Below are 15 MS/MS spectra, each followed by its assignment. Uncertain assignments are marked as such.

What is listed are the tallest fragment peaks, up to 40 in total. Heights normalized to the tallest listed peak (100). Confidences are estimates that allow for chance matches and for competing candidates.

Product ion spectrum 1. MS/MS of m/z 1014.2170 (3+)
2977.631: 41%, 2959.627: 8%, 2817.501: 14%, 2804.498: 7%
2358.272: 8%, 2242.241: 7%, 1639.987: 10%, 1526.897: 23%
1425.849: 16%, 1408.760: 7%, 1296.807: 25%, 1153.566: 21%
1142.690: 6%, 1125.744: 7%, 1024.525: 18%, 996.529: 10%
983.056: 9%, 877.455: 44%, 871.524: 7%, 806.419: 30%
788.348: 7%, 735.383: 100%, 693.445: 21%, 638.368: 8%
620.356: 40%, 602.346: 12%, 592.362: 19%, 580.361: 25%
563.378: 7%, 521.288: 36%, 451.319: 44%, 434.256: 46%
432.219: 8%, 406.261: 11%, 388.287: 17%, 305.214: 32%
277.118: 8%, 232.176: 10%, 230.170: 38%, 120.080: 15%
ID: [TMTpro]-ESVN[Deamidated]AAFEM[Oxidation]TLTEGNK[TMTpro]LEK[TMTpro] (near certain)
PTMs: a TMTpro tag on the N-terminus, deamidation on N4, oxidation on M9, a TMTpro tag on K16 and a TMTpro tag on K19 | Formula: C114[13C]21H221N25[15N]6O44S | Matched intensity: 76% | Protein's organism: Mus musculus | Measured neutral mass: 3039.629 Da
Peak labels:
m/z 735.383: b4
m/z 434.256: b1
m/z 877.455: b6
m/z 451.319: y1
m/z 620.356: b3
m/z 521.288: b2
m/z 305.214: tag ion
m/z 806.419: b5
m/z 1296.807: y6
m/z 580.361: y2
m/z 1526.897: y8
m/z 1153.566: b8
m/z 693.445: y3
m/z 592.362: a3
m/z 1024.525: b7
m/z 1425.849: y7
m/z 120.080: immonium F
m/z 602.346: b3-H2O
m/z 406.261: a1
m/z 996.529: a7
m/z 1639.987: y9
m/z 277.118: int FE
m/z 2242.241: y15-CH4SO
m/z 1125.744: y4
m/z 563.378: y4²⁺

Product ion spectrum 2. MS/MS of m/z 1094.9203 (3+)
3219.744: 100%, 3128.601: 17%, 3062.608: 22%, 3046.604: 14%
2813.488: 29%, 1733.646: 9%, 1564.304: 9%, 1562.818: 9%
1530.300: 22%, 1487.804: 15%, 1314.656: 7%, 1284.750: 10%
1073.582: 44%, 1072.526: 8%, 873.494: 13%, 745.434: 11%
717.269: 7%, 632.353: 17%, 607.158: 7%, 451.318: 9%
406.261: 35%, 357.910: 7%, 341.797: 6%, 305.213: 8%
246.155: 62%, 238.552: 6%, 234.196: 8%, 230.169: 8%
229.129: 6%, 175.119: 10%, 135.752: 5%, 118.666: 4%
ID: [TMTpro]-TPEIQVQALTGPNQGITEILM[Oxidation]NRPN[Deamidated]AR (very likely)
PTMs: a TMTpro tag on the N-terminus, oxidation on M21 and deamidation on N25 | Formula: C134[13C]7H237N39[15N]2O46S | Matched intensity: 46% | Protein's organism: Mus musculus | Measured neutral mass: 3281.739 Da
Peak labels:
m/z 246.155: y2
m/z 1073.582: prec-CH4SO³⁺
m/z 406.261: b1
m/z 2813.488: y26-CH4SO
m/z 632.353: b3
m/z 873.494: b5
m/z 745.434: b4
m/z 175.119: y1
m/z 1284.750: b9
m/z 305.213: tag ion
m/z 1314.656: y11-NH3
m/z 229.129: y2-NH3

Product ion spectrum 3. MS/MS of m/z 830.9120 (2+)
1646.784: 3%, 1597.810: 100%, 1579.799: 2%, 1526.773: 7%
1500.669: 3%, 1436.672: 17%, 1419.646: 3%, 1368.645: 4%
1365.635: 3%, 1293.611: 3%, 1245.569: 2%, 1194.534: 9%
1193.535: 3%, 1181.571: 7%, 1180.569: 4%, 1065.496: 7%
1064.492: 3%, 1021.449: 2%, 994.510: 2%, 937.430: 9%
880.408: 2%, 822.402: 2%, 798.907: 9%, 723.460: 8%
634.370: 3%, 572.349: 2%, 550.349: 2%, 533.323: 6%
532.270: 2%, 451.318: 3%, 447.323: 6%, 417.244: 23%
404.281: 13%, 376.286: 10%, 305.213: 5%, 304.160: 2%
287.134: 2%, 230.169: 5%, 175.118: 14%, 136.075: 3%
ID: [TMTpro]-VETM[Oxidation]NYADIER (near certain)
PTMs: a TMTpro tag on the N-terminus and oxidation on M4 | Formula: C64[13C]7H114N16[15N]2O25S | Matched intensity: 34% | Protein's organism: Mus musculus | Measured neutral mass: 1659.809 Da
Peak labels:
m/z 417.244: y3
m/z 175.118: y1
m/z 404.281: b1
m/z 376.286: a1
m/z 798.907: prec-CH4SO²⁺
m/z 533.323: b2
m/z 305.213: tag ion
m/z 1180.569: b8-CH4SO
m/z 1064.492: y9-CH4SO
m/z 136.075: immonium Y
m/z 1193.535: y10-CH4SO
m/z 634.370: b3
m/z 994.510: b6-CH4SO
m/z 287.134: y2-NH3
m/z 880.408: y7
m/z 304.160: y2
m/z 532.270: y4
m/z 822.402: prec-NH3²⁺

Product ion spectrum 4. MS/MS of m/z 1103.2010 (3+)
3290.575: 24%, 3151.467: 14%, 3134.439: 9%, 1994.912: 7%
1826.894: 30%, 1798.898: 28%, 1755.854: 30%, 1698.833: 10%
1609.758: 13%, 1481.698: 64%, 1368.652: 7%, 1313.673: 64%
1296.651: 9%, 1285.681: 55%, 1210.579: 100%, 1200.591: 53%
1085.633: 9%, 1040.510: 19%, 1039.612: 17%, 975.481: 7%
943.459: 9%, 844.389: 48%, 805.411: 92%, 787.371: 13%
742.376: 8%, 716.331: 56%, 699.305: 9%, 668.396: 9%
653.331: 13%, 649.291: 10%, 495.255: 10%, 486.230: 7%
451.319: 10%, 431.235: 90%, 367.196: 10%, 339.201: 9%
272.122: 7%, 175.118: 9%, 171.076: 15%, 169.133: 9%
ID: [TMTpro]-GDRGDP[Oxidation]GPAGLP[Oxidation]GSQGAP[Oxidation]GTP[Oxidation]GPVGAP[Oxidation]GDAGQR (likely)
Measured neutral mass: 3306.581 Da
Peak labels:
m/z 1210.579: y13
m/z 805.411: b5
m/z 431.235: y4
m/z 1481.698: y16
m/z 1313.673: b11
m/z 716.331: y7
m/z 1285.681: a11
m/z 1200.591: b10
m/z 844.389: y9
m/z 1826.894: b17
m/z 1755.854: b16
m/z 1798.898: a17
m/z 1040.510: y11
m/z 171.076: int P[Oxidation]G
m/z 787.371: y8
m/z 1609.758: y18
m/z 495.255: int P[Oxidation]GPVGA
m/z 1698.833: b15
m/z 367.196: int P[Oxidation]GPV
m/z 943.459: y10
m/z 699.305: y7-NH3
m/z 175.118: y1
m/z 339.201: int PAGL
m/z 742.376: b13²⁺
m/z 1994.912: y22
m/z 1368.652: y15
m/z 975.481: b7
m/z 272.122: int P[Oxidation]GT

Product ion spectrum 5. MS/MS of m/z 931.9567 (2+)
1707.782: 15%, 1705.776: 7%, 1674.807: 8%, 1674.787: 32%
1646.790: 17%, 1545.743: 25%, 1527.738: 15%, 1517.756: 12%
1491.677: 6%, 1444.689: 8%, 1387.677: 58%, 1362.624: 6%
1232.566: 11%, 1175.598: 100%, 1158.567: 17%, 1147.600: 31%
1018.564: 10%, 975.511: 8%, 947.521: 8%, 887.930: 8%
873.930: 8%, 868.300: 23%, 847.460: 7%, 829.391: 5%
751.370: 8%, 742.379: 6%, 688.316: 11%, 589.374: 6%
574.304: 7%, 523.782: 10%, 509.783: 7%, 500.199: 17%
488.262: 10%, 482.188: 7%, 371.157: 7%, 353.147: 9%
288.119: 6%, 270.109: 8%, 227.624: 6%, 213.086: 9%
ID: [TMTpro]-QREEQAEPDGTEVA (near certain)
PTMs: a TMTpro tag on the N-terminus | Formula: C70[13C]7H124N20[15N]2O31 | Matched intensity: 70% | Measured neutral mass: 1861.899 Da
Peak labels:
m/z 1175.598: b7
m/z 1387.677: b9
m/z 1674.787: b12
m/z 1147.600: a7
m/z 1545.743: b11
m/z 500.199: int PDGTE
m/z 1158.567: b7-NH3
m/z 1646.790: a12
m/z 1527.738: b11-H2O
m/z 1517.756: a11
m/z 688.316: y7
m/z 213.086: int PD
m/z 270.109: int PDG
m/z 1444.689: b10
m/z 947.521: a5
m/z 975.511: b5
m/z 847.460: b4
m/z 371.157: int PDGT
m/z 288.119: int GTE
m/z 589.374: b2
m/z 829.391: b12-NH3²⁺

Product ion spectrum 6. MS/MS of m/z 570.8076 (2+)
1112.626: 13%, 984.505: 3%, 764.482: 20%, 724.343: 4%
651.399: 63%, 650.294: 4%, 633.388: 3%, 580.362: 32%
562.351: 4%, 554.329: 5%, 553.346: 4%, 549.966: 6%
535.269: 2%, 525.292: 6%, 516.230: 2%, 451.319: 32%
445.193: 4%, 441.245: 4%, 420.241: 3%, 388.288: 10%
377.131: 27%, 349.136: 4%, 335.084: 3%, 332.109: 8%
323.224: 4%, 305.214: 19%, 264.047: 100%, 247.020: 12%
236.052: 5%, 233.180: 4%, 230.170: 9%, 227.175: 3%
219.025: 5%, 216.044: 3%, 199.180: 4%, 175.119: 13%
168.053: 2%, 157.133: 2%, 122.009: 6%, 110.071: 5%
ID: C[+45.9877]NLLAEK[+304.2071] (very likely)
Measured neutral mass: 1139.601 Da
Peak labels:
m/z 264.047: b2
m/z 651.399: y3
m/z 580.362: y2
m/z 451.319: y1
m/z 377.131: b3
m/z 764.482: y4
m/z 305.214: tag ion
m/z 247.020: b2-NH3
m/z 122.009: a1
m/z 236.052: a2
m/z 349.136: a3
m/z 562.351: y2-H2O
m/z 199.180: int LL-CO
m/z 227.175: int LL
m/z 633.388: y3-H2O

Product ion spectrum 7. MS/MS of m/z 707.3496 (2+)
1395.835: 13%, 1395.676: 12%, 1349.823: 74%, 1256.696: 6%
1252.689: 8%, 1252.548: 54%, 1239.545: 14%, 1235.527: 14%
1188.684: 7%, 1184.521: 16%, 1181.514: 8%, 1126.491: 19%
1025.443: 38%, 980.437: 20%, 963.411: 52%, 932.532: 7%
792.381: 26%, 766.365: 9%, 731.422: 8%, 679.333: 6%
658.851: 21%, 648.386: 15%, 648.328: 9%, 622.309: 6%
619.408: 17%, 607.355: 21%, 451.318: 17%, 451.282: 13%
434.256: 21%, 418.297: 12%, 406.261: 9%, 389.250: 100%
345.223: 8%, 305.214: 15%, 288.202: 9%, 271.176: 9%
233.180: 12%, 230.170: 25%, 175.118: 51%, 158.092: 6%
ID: [TMTpro]-DW[Oxidation]GSGSDTLR (likely)
Measured neutral mass: 1412.685 Da
Peak labels:
m/z 389.250: y3
m/z 175.118: y1
m/z 1025.443: b7
m/z 792.381: y8
m/z 1126.491: b8
m/z 305.214: tag ion
m/z 288.202: y2
m/z 271.176: y2-NH3
m/z 766.365: b4
m/z 648.328: y6
m/z 158.092: y1-NH3
m/z 679.333: b3
m/z 622.309: b2

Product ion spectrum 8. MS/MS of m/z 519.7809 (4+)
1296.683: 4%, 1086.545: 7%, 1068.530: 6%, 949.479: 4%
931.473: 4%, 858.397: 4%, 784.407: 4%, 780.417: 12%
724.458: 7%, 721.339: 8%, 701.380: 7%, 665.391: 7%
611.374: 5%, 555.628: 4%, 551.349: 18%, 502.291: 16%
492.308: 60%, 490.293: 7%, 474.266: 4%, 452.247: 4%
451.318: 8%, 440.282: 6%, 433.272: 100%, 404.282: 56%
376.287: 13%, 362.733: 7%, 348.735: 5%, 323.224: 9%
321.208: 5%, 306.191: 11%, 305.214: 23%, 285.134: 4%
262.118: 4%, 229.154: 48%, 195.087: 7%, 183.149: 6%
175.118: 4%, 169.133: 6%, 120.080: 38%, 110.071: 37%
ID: [TMTpro]-VFNDPIHGHIEFHPL (near certain)
PTMs: a TMTpro tag on the N-terminus | Formula: C92[13C]7H143N23[15N]2O24 | Matched intensity: 50% | Protein's organism: Mus musculus | Measured neutral mass: 2075.094 Da
Peak labels:
m/z 404.282: b1
m/z 229.154: y2
m/z 120.080: immonium F
m/z 110.071: immonium H
m/z 305.214: tag ion
m/z 551.349: b2
m/z 376.287: a1
m/z 780.417: b4
m/z 1086.545: y9
m/z 195.087: int HG
m/z 665.391: b3
m/z 1068.530: y9-H2O
m/z 949.479: y8
m/z 262.118: int FN
m/z 285.134: int FH
m/z 931.473: y8-H2O
m/z 1296.683: y11

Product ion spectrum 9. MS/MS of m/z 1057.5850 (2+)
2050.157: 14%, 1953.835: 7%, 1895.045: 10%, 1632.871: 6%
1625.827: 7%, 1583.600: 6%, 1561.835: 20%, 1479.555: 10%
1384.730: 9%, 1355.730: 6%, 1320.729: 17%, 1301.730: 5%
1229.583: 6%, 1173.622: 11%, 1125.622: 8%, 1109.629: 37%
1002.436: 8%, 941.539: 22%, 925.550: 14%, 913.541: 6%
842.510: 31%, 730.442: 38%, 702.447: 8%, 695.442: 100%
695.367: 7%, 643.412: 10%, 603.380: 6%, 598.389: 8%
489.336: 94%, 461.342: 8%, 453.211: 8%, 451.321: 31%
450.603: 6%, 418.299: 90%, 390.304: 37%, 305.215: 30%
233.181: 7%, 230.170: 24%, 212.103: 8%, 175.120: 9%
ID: [TMTpro]-LAPGSPNPSM[Oxidation]FPFK[TMTpro] (near certain)
PTMs: a TMTpro tag on the N-terminus, oxidation on M10 and a TMTpro tag on K14 | Formula: C86[13C]14H154N18[15N]4O25S | Matched intensity: 84% | Protein's organism: Mus musculus | Measured neutral mass: 2113.155 Da
Peak labels:
m/z 695.442: y3
m/z 489.336: b2
m/z 418.299: b1
m/z 730.442: b5
m/z 1109.629: y7-CH4SO
m/z 390.304: a1
m/z 842.510: y4
m/z 451.321: y1
m/z 305.215: tag ion
m/z 941.539: b7
m/z 1561.835: y12-CH4SO
m/z 1320.729: y9-CH4SO
m/z 925.550: y5-CH4SO
m/z 1173.622: y7
m/z 643.412: b4
m/z 1384.730: y9
m/z 1125.622: b9
m/z 461.342: a2
m/z 453.211: int PGSPN
m/z 598.389: y2
m/z 212.103: int PN
m/z 702.447: a5
m/z 1625.827: y12
m/z 1355.730: b11-CH4SO
m/z 913.541: a7
m/z 1632.871: y13-CH4SO

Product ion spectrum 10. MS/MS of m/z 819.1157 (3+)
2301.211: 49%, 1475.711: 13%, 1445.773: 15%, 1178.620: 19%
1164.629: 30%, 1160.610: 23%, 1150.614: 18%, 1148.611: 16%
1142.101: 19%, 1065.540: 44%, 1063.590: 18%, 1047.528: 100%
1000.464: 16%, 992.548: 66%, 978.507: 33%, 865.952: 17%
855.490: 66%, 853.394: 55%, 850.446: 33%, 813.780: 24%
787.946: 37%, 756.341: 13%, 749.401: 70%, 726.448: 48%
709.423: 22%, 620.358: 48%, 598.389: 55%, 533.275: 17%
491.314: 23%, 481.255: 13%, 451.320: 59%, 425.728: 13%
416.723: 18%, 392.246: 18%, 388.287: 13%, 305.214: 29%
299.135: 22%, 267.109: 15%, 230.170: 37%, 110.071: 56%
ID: [TMTpro]-SVEETQSLLTAHEQFK[TMTpro] (near certain)
PTMs: a TMTpro tag on the N-terminus and a TMTpro tag on K16 | Formula: C96[13C]14H177N23[15N]4O35 | Matched intensity: 68% | Protein's organism: Mus musculus | Measured neutral mass: 2454.325 Da
Peak labels:
m/z 1047.528: b7-H2O
m/z 749.401: b4
m/z 855.490: y4
m/z 992.548: y5
m/z 451.320: y1
m/z 110.071: immonium H
m/z 598.389: y2
m/z 726.448: y3
m/z 620.358: b3
m/z 1065.540: b7
m/z 850.446: b5
m/z 978.507: b6
m/z 1164.629: y7
m/z 305.214: tag ion
m/z 1160.610: b8-H2O
m/z 491.314: b2
m/z 709.423: y3-NH3
m/z 1178.620: b8
m/z 1063.590: y6
m/z 392.246: b1
m/z 1445.773: b11-H2O
m/z 267.109: int HE

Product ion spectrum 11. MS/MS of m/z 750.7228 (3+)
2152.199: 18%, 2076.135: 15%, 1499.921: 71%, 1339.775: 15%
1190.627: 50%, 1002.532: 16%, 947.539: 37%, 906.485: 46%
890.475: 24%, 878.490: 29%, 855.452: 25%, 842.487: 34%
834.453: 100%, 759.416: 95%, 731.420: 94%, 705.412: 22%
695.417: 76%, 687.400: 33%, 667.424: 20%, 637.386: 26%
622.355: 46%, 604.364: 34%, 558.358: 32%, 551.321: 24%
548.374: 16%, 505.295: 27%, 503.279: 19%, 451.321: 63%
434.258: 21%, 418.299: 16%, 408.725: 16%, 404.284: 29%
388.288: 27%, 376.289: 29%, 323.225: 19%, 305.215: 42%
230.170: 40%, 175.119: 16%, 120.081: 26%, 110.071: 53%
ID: [TMTpro]-VM[Oxidation]AHFVENFW[Dioxidation]GEK[TMTpro] (very likely)
PTMs: a TMTpro tag on the N-terminus, oxidation on M2, dioxidation on W10 and a TMTpro tag on K13 | Formula: C91[13C]14H154N20[15N]4O28S | Matched intensity: 56% | Protein's organism: Mus musculus | Measured neutral mass: 2249.147 Da
Peak labels:
m/z 759.416: b4
m/z 731.420: a4
m/z 695.417: b4-CH4SO
m/z 451.321: y1
m/z 110.071: immonium H
m/z 906.485: b5
m/z 622.355: b3
m/z 305.215: tag ion
m/z 842.487: b5-CH4SO
m/z 558.358: b3-CH4SO
m/z 404.284: b1
m/z 376.289: a1
m/z 878.490: a5
m/z 120.081: immonium F
m/z 637.386: y3
m/z 855.452: y4
m/z 551.321: b2
m/z 503.279: b6²⁺
m/z 1002.532: y5

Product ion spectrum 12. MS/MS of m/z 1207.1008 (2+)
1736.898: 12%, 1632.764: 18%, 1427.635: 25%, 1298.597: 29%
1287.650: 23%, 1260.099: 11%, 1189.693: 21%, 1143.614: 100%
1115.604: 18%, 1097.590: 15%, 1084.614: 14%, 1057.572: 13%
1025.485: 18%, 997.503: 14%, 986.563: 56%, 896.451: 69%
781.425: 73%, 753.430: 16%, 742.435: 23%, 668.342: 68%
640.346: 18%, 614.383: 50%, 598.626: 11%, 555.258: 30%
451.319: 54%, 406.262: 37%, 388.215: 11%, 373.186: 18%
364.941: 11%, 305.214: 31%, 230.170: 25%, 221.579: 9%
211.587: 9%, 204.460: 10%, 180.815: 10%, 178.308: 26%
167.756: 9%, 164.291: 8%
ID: [+304.2071]-TC[+45.9877]LLN[+0.9840]ETGDEPFQYK[+304.2071] (very likely)
Measured neutral mass: 2412.187 Da
Peak labels:
m/z 781.425: b4
m/z 896.451: b5
m/z 668.342: b3
m/z 986.563: y5
m/z 451.319: y1
m/z 614.383: y2
m/z 406.262: b1
m/z 305.214: tag ion
m/z 555.258: b2
m/z 1298.597: b9
m/z 1427.635: b10
m/z 742.435: y3
m/z 1287.650: y8
m/z 1115.604: y6
m/z 640.346: a3
m/z 1632.764: y11
m/z 1025.485: b6
m/z 373.186: int PFQ
m/z 753.430: a4
m/z 1097.590: y6-H2O
m/z 997.503: a6

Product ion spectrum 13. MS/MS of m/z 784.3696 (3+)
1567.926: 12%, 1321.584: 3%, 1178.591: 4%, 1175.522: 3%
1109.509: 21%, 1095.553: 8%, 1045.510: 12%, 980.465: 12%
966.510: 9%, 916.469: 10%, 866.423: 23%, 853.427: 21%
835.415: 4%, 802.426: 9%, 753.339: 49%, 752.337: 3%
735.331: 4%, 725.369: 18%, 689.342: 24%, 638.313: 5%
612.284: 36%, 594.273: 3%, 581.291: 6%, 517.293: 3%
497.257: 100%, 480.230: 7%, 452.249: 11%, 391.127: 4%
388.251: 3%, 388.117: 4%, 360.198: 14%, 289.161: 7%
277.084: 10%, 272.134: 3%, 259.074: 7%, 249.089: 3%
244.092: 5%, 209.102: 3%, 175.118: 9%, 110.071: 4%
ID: [TMTpro]-M[Oxidation]EGDLNEMEIQLN[Deamidated]HSNR (likely); or [TMTpro]-M[Oxidation]EGDLNEMEIQ[Deamidated]LNHSNR (long shot)
Measured neutral mass: 2350.087 Da
Peak labels (first sequence):
m/z 753.339: b4
m/z 689.342: b4-CH4SO
m/z 866.423: b5
m/z 1109.509: b7
m/z 980.465: b6
m/z 1045.510: b7-CH4SO
m/z 452.249: b1
m/z 916.469: b6-CH4SO
m/z 175.118: y1
m/z 802.426: b5-CH4SO
m/z 289.161: y2
m/z 581.291: b2
m/z 638.313: b3
m/z 735.331: b4-H2O
m/z 110.071: immonium H
m/z 272.134: y2-NH3
m/z 517.293: b2-CH4SO

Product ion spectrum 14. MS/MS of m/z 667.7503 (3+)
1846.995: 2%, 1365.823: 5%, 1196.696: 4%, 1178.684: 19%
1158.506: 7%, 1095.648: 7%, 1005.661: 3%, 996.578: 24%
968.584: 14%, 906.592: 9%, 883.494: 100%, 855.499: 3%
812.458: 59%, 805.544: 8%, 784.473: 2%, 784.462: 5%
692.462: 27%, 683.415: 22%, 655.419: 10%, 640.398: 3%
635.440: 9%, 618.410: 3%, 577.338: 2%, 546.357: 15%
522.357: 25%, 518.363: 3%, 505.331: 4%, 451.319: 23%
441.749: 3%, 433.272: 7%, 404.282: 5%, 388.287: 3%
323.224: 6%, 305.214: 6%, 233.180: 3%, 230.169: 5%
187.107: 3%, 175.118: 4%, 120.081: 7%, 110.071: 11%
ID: [TMTpro]-QLHEAIVTLGLAK[TMTpro] (near certain)
PTMs: a TMTpro tag on the N-terminus and a TMTpro tag on K13 | Formula: C79[13C]14H159N19[15N]4O24 | Matched intensity: 87% | Protein's organism: Mus musculus | Measured neutral mass: 2000.229 Da
Peak labels:
m/z 883.494: b5
m/z 812.458: b4
m/z 692.462: y4
m/z 522.357: y2
m/z 996.578: b6
m/z 451.319: y1
m/z 683.415: b3
m/z 1178.684: b8-H2O
m/z 546.357: b2
m/z 968.584: a6
m/z 110.071: immonium H
m/z 655.419: a3
m/z 635.440: y3
m/z 906.592: y6
m/z 805.544: y5
m/z 1095.648: b7
m/z 433.272: b1
m/z 305.214: tag ion
m/z 784.462: a4
m/z 1196.696: b8
m/z 505.331: y2-NH3
m/z 855.499: a5
m/z 518.363: a2
m/z 1005.661: y7
m/z 618.410: y3-NH3

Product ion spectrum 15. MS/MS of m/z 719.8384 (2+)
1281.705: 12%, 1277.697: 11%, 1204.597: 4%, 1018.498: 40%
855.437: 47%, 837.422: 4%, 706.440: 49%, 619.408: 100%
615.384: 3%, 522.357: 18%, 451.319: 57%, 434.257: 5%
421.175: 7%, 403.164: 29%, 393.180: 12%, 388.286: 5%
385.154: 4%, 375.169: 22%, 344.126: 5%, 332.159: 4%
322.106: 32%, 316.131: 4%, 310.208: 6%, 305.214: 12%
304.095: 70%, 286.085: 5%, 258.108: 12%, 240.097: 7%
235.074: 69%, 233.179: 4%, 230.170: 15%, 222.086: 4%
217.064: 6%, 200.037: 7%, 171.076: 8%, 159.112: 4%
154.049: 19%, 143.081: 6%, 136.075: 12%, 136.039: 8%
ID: SM[+15.9949]SVYC[+45.9877]SPAK[+304.2071] (very likely)
Protein's organism: Mus musculus | Measured neutral mass: 1437.662 Da
Peak labels:
m/z 619.408: y3
m/z 304.095: b3-H2O
m/z 235.074: b2
m/z 451.319: y1
m/z 706.440: y4
m/z 855.437: y5
m/z 1018.498: y6
m/z 322.106: b3
m/z 403.164: b4-H2O
m/z 522.357: y2
m/z 258.108: b3-CH4SO
m/z 136.075: immonium Y
m/z 305.214: tag ion
m/z 393.180: a4
m/z 171.076: b2-CH4SO
m/z 421.175: b4
m/z 217.064: b2-H2O
m/z 1204.597: y8
m/z 837.422: y5-H2O

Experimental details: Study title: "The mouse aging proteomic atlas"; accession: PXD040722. The sample was prepared from Mus musculus. Proteins were subjected to digestion with trypsin. Instrument for these spectra: Orbitrap Fusion Lumos.